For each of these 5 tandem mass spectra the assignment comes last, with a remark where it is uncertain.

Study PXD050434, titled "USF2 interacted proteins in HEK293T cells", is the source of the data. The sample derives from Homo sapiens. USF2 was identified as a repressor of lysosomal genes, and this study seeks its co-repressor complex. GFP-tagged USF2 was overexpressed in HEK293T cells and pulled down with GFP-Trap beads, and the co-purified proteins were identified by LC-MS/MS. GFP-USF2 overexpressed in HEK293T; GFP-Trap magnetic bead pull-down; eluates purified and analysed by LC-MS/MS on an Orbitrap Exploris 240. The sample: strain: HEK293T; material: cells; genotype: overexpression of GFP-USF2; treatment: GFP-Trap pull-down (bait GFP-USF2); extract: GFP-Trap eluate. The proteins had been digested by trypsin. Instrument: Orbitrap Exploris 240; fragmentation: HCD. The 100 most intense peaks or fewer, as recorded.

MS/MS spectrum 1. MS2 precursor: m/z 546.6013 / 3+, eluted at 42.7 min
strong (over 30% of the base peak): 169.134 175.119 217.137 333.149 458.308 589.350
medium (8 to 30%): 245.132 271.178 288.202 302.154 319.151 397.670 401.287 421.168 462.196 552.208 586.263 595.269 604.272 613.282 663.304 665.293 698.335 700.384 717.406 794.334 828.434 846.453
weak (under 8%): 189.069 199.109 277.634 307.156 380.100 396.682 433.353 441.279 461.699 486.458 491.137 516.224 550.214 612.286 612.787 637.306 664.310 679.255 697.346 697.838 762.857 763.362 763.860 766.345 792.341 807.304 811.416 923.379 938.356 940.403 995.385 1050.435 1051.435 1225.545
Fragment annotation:
175.119	y1 +R
288.202	y2 +L
401.287	y3 +L
458.308	y4 +G
589.350	y5 +M
717.406	y6 +Q
846.453	y7 +E
612.286	y10(2+) +PE[Cation:Na]E
697.346	y12(2+) +GI
762.857	y13(2+) +M
245.132	b2 +IM
302.154	b3 +G
663.304	b6 +IPE[Cation:Na]
271.178	y2-NH3
441.279	y4-NH3
700.384	y6-NH3
828.434	y7-H2O
217.137	a2
189.069	int(MG)
664.310	b6+i
763.362	y13(2+)+i
763.860	y13(2+)+2i
Match: IMGIPEEEQMGLLR plus a sodium ion in place of a proton (+21.982 Da), site not determined (confidence 0.90)
Species: Homo sapiens

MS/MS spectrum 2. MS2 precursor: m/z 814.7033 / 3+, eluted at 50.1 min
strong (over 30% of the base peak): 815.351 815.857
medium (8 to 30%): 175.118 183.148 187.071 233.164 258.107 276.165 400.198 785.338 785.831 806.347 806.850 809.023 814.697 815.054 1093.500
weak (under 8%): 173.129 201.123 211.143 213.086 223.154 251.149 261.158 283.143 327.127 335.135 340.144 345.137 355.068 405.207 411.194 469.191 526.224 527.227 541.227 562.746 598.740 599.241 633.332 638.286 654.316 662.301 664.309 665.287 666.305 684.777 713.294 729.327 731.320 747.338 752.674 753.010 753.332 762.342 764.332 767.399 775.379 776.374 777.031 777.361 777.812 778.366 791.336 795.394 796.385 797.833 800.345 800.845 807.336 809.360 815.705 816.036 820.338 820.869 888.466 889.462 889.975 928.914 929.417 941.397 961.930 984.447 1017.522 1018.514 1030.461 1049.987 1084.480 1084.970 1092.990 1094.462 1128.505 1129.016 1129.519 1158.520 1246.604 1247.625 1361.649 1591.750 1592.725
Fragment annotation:
175.118	y1 +R
276.165	y2 +T
405.207	y3 +E
662.301	y5 +QE
775.379	y6 +L
888.466	y7 +L
1017.522	y8 +E
1246.604	y10 +TQ
764.332	y12(2+) +QD[Cation:Ca]
820.869	y13(2+) +L
1092.990	y18(2+)
1128.505	y19(2+) +A
752.674	y19(3+)
187.071	b2 +DA
258.107	b3 +A
345.137	b4 +S
1084.480	y18-NH3(2+)
327.127	b4-H2O
785.338	b8-NH3
809.023	precursor-NH3(3+)
814.697	precursor(3+)
753.010	y19(3+)+i
809.360	precursor-NH3(3+)+i
1129.016	y19(2+)+i
1129.519	y19(2+)+2i
Match: DAASLESQLQDTQELLQEETR, carrying a calcium ion in place of two protons (+37.947 Da) at an undetermined site (confidence 0.90)
Species: Homo sapiens

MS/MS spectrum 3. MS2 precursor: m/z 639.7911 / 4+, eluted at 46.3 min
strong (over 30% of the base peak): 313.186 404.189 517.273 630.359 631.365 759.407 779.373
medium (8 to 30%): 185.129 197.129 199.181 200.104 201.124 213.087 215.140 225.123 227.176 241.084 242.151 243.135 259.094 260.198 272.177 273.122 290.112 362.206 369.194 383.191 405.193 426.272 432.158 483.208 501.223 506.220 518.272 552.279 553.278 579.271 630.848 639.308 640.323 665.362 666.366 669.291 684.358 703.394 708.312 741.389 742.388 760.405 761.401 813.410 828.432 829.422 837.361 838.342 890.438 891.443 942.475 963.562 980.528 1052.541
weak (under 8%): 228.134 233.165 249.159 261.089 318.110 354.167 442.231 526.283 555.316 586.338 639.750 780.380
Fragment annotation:
404.189	y3 +NDR
517.273	y4 +L
630.359	y5 +L
759.407	y6 +E
890.438	y7 +M
185.129	b2 +IA
313.186	b3 +Q
426.272	b4 +L
579.271	b5 +E[Cation:Al]
708.312	b6 +E
837.361	b7 +E
273.122	y2-NH3
741.389	y6-H2O
199.181	int(LL-CO)
200.104	int(AQ)
215.140	int(EL-CO)
225.123	int(EL-H2O)
227.176	int(LL)
228.134	int(LN)
241.084	int(EE-H2O)
242.151	int(QL)
243.135	int(EL)
259.094	int(EE)
261.089	int(ME)
501.223	int(EELE)
405.193	y3+i
518.272	y4+i
631.365	y5+i
742.388	y6-H2O+i
760.405	y6+i
891.443	y7+i
Match: IAQLEEELEEEQSNMELLNDR + an aluminium ion in place of three protons (+23.958 Da) (site open) (confidence 0.90)
Species: Homo sapiens

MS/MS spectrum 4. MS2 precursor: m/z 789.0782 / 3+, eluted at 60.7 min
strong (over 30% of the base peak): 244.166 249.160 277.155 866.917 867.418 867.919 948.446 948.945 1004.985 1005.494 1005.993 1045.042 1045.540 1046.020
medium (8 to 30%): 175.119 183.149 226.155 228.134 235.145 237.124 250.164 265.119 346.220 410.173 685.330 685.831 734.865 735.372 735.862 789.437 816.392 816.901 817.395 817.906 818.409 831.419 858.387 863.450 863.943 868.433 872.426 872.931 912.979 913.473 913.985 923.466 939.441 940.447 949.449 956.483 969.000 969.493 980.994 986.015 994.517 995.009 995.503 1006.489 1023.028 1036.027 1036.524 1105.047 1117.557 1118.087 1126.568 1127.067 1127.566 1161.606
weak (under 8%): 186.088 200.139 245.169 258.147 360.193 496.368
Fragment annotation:
244.166	y2 +PK
863.450	y15(2+)
912.979	y16(2+) +V
994.517	y17(2+) +Y
1045.042	y18(2+) +T
1126.568	y19(2+) +Y
277.155	b2 +IY
226.155	y2-H2O
1036.027	y18-H2O(2+)
1117.557	y19-H2O(2+)
360.193	b3-H2O
249.160	a2
245.169	y2+i
250.164	a2+i
913.473	y16(2+)+i
1036.524	y18-H2O(2+)+i
1045.540	y18(2+)+i
1127.067	y19(2+)+i
1127.566	y19(2+)+2i
Match: IYTYVANILIAVNPYFDIPK with a calcium ion in place of two protons (+37.947 Da) (unlocalised) (confidence 0.40)

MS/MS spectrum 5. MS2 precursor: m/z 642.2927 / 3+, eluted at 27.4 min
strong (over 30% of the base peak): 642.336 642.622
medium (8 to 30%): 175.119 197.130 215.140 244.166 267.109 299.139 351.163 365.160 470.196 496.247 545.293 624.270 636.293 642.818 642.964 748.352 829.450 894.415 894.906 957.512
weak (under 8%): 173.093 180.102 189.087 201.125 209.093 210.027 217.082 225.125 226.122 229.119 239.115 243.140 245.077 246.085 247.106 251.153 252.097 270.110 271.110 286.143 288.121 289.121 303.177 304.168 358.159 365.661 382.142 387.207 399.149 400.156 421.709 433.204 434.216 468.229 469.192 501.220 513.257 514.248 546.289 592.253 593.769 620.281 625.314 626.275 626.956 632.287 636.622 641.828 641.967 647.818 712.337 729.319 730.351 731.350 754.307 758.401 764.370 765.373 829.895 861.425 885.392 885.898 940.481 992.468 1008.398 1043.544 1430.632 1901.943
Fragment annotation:
175.119	y1 +R
496.247	y4 +SAY
764.370	y13(2+)
829.895	y14(2+) +M
894.415	y15(2+) +E
267.109	b2 +HE
592.253	b5 +MPP
729.319	b6 +H
365.160	b6(2+)
421.709	b7(2+) +I
885.392	y15-H2O(2+)
885.898	y15-NH3(2+)
239.115	a2
636.293	precursor-H2O(3+)
365.661	b6(2+)+i
636.622	precursor-H2O(3+)+i
Match: HEMPPHIYAISESAYR + an aluminium ion in place of three protons (+23.958 Da) (site open) (confidence 0.90)
Species: Homo sapiens